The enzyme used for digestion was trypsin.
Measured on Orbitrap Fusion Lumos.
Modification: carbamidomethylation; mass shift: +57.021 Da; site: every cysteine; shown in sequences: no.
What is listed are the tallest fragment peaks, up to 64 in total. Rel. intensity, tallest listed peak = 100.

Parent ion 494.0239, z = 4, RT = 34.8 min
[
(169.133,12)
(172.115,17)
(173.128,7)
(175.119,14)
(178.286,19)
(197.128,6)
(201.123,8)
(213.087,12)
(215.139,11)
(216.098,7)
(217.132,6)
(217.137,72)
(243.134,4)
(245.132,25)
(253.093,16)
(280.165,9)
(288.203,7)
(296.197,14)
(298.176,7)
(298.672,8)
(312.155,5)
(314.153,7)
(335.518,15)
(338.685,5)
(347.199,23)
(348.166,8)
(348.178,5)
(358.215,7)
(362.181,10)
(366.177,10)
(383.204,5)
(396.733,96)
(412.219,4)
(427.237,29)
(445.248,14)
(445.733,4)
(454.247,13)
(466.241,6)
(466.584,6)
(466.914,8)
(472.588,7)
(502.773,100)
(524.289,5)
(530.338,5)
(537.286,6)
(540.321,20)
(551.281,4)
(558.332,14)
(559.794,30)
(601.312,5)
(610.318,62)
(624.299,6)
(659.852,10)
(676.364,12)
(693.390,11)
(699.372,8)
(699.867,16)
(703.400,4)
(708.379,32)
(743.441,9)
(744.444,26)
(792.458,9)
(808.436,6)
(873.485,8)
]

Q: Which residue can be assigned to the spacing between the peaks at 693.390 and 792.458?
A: The peaks are 99.068 apart, matching valine (V) with residue mass 99.068.

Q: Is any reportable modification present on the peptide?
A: No reportable modification.

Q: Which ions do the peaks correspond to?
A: 175.119 y1 +R; 298.672 y5 2+; 693.390 y6 +P; 347.199 y6 2+; 792.458 y7 +V; 396.733 y7 2+; 454.247 y8 2+ +D; 502.773 y9 2+ +P; 335.518 y9 3+; 559.794 y10 2+ +N; 610.318 y11 2+ +T; 659.852 y12 2+ +V; 708.379 y13 2+ +P; 472.588 y13 3+; 808.436 y15 2+ +SL; 245.132 b2 +MI; 358.215 b3 +L; 445.248 b4 +S; 558.332 b5 +L; 676.364 y6-NH3; 338.685 y6-NH3 2+; 445.733 y8-NH3 2+; 551.281 y10-NH3 2+; 601.312 y11-H2O 2+; 699.372 y13-H2O 2+; 699.867 y13-NH3 2+; 427.237 b4-H2O; 540.321 b5-H2O; 217.137 a2; 530.338 a5; 169.133 internal PV-CO; 173.128 internal LS-CO; 197.128 internal PV; 201.123 internal LS; 213.087 internal PD; 216.098 internal TN; 280.165 internal SLP-H2O; 298.176 internal SLP; 312.155 internal PDV; 412.219 internal PVTN; 624.299 internal PVTNPD

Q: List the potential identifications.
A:
1) MILSLPVTNPDVPHAGRR, very high